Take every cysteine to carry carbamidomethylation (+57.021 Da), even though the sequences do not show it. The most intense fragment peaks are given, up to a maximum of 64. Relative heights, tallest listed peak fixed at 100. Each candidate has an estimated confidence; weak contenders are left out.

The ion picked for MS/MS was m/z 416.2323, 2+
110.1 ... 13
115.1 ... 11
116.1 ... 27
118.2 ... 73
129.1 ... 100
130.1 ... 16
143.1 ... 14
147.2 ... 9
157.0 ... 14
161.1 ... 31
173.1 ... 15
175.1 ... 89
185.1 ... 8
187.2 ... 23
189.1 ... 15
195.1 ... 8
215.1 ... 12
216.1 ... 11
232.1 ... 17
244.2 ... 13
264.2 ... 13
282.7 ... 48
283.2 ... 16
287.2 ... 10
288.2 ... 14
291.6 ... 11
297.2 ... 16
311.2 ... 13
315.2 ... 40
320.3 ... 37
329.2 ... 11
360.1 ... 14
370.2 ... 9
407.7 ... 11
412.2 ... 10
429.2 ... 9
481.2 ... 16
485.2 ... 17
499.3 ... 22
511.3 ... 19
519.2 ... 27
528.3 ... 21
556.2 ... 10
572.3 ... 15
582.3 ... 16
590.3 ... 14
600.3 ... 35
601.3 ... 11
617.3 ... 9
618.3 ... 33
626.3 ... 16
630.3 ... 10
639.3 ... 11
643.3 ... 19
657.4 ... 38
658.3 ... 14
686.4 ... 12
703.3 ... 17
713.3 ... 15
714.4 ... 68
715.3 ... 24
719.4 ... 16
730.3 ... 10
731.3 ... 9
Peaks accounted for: y1 +V (118.2), y2 +G (175.1), y6 (590.3), y7 +L (703.3), b3 +KLQ (370.2), b4 +E (499.3), b6 +AS (657.4), b7 +G (714.4), y6-H2O (572.3), b4-H2O (481.2), b6-H2O (639.3), y7-NH3 or a7 (686.4), b6 iso1 (658.3), b7 iso1 (715.3)
Matches:
1. KLQEASGV (0.99)
Modifications: none
Chemical formula: C35H62N10O13
Calculated monoisotopic mass: 830.4498 Da
Error: +0.3 ppm
Backbone bonds with an ion: 6 of 7
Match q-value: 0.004
Protein match: Ciliary rootlet coiled-coil protein 2 (CROCC2, H7BZ55)
Location: 1247-1254
Precursor neutral mass: 830.450 Da
Specificity: one end was not made by the enzyme
Stretches of unproven order: A5-S6

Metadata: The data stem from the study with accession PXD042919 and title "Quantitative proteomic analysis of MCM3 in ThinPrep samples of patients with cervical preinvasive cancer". The sample was prepared from Homo sapiens. Recorded for this sample: material: cervical cytology cells (ThinPrep liquid-based sample); method: Orbitrap Fusion Lumos, DDA. The proteins had been digested by trypsin. Fragments were measured at unit resolution, so match them within 0.5 m/z.